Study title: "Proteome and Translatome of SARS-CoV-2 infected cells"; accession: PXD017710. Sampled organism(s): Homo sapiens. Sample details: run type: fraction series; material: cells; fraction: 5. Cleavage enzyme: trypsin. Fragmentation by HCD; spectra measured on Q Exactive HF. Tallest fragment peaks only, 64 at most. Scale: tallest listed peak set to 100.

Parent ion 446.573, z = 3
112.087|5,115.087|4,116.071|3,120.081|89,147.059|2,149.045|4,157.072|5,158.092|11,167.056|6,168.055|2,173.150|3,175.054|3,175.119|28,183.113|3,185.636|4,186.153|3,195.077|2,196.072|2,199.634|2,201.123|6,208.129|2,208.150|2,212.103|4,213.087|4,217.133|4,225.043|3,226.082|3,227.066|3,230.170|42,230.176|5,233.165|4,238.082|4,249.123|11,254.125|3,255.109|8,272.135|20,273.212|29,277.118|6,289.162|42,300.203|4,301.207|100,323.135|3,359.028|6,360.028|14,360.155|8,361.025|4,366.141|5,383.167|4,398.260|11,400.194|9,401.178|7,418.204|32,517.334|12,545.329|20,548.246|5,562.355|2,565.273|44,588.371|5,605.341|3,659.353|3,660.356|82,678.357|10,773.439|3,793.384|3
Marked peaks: y1 175.119, y2 289.162, y3 418.204, y4 565.273, y5 678.357, y6 793.384, b1 301.207, b2 398.260, b3 545.329, b4 660.356, b5 773.439, y1-17 158.092, y2-17 272.135, y3-18 400.194, y3-17 401.178, y4-17 548.246, a1 273.212, a3 517.334, internal FE-28 249.123, internal FE 277.118, internal PFD 360.155, R-17 immonium 112.087, F immonium 120.081, intact tag 230.170
Best match: (tmt)-APFDLFENR
Probability correct: 0.99
Matched intensity: 80%
Bonds covered: 8 of 8
Protein: Heat shock protein HSP 90-alpha (HSP90AA1, P07900)
Location: 347-355
Species: Homo sapiens